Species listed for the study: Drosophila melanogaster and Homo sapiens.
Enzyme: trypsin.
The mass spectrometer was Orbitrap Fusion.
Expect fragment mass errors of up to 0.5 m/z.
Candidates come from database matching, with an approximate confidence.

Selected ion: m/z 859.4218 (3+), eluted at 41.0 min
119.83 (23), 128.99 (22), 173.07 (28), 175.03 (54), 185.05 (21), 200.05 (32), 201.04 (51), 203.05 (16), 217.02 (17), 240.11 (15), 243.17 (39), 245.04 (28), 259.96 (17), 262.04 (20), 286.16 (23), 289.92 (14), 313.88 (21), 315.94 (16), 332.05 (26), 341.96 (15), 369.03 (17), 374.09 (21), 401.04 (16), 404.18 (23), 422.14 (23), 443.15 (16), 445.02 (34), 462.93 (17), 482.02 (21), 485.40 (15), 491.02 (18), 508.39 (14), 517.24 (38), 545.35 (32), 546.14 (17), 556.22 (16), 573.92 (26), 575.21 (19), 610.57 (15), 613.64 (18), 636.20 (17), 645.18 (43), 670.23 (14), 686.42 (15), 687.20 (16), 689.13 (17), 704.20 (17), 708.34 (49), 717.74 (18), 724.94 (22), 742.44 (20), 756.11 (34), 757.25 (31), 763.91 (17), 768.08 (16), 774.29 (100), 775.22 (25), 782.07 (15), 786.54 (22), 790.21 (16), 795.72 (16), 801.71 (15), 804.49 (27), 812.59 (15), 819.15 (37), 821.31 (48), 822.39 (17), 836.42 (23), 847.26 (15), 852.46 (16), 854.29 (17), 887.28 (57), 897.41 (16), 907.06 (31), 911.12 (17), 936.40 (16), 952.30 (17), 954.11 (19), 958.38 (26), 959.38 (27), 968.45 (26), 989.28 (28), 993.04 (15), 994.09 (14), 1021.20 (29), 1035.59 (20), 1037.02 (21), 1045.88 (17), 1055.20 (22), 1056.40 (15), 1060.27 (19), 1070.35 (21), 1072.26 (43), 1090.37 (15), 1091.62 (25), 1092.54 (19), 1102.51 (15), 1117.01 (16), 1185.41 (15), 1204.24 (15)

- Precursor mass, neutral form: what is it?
  It is 2575.244 Da, since (m/z − 1.00728) × 3 gives that value.

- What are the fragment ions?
  175.03 → y1 +R
289.92 → y2 +D
404.18 → y3 +N
517.24 → y4 +L
645.18 → y5 +Q
774.29 → y6 +E
887.28 → y7 +L
958.38 → y8 +A
1072.26 → y9 +N
1185.41 → y10 +L
936.40 → y16(2+)
201.04 → b2 +AE
332.05 → b3 +M
445.02 → b4 +L
556.22 → b5-18
173.07 → a2
687.20 → b6-18 or b12-18(2+)
836.42 → y14(2+) or b15-18(2+)
775.22 → y6 M+1

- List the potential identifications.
  AEMLEMLSIMQNLNALEQLNDR
Estimated probability: 99%

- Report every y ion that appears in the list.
  y1, y2, y3, y4, y5, y6, y7, y8, y9, y10 and y16.

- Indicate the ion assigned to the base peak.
  The annotation at m/z 774.29 is y6, which stands for the last 6 residues (EQLNDR), charge 1+.

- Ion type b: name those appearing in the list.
  b2, b3 and b4.

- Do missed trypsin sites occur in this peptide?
  Count: 0.